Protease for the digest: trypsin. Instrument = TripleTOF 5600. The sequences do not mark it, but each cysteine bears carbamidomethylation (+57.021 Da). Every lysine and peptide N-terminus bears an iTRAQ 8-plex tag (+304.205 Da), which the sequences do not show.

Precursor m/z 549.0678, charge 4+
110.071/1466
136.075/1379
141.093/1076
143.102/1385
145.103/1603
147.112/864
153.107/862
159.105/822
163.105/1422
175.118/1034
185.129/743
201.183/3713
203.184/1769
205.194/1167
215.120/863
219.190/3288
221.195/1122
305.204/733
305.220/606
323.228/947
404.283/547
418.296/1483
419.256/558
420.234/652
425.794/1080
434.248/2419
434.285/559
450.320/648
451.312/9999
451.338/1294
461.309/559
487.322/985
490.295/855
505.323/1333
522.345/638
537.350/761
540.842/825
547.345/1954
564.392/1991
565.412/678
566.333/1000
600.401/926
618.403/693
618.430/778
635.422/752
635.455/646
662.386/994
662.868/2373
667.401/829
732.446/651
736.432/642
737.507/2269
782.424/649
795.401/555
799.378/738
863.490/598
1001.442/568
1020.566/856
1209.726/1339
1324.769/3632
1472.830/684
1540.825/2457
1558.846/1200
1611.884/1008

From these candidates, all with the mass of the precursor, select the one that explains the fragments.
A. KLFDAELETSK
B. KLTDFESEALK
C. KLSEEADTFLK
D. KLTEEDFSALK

KLTEEDFSALK, labeled D. b and y ions with a match: 3 for A, 6 for B, 4 for C and 11 for D.

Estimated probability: 0.99
Peaks accounted for:
451.31  y1
564.39  y2
635.46  y3
737.51  b1
425.79  b2(2+)
540.84  b4(2+)
1209.73  b5
1324.77  b6
662.87  b6(2+)
736.43  b7(2+)
1558.85  b8
434.29  y1-NH3
618.40  y3-NH3
1540.83  b8-H2O
1611.88  b9-H2O
863.49  b10-NH3(2+)